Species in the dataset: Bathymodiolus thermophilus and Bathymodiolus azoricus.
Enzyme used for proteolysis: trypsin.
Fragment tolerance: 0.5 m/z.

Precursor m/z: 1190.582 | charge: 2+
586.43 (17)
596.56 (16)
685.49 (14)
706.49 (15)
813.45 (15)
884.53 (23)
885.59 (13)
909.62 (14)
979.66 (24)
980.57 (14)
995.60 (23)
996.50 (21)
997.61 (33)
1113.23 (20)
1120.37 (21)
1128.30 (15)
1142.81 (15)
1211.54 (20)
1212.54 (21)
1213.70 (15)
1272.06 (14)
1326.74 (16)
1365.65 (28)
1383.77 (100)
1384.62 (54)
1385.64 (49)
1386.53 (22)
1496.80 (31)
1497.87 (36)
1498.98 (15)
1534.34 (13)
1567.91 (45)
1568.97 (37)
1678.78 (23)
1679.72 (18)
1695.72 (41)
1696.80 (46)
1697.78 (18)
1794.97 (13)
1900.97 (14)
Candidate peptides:
  ASDAQLVQALGDSESSDLLM[Oxidation]SVK (90%)
Elemental formula: C98H166N26O40S; Share of listed intensity explained: 70%; Bond coverage: 10 of 22; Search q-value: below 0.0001; Order not fixed by the main ion series: A1-L6, S13-E14, S15-D17, M20-K23
Peaks accounted for: 586.43 is b_6+, 685.49 is b_7+, 706.49 is y_6+, 813.45 is b_8+, 884.53 is b_9+, 885.59 is b_9+ iso1, 979.66 is b_10-H2O+, 995.60 is y_9+, 997.61 is b_10+, 1211.54 is y_11+, 1326.74 is y_12+, 1365.65 is y_13-H2O+, 1383.77 is y_13+, 1384.62 is y_13+ iso1, 1496.80 is y_14+, 1497.87 is y_14+ iso1, 1567.91 is y_15+, 1568.97 is y_15+ iso1, 1678.78 is y_16-NH3+, 1679.72 is y_16-NH3+ iso1, 1695.72 is y_16+, 1696.80 is y_16+ iso1, 1794.97 is y_17+, 1900.97 is b_19+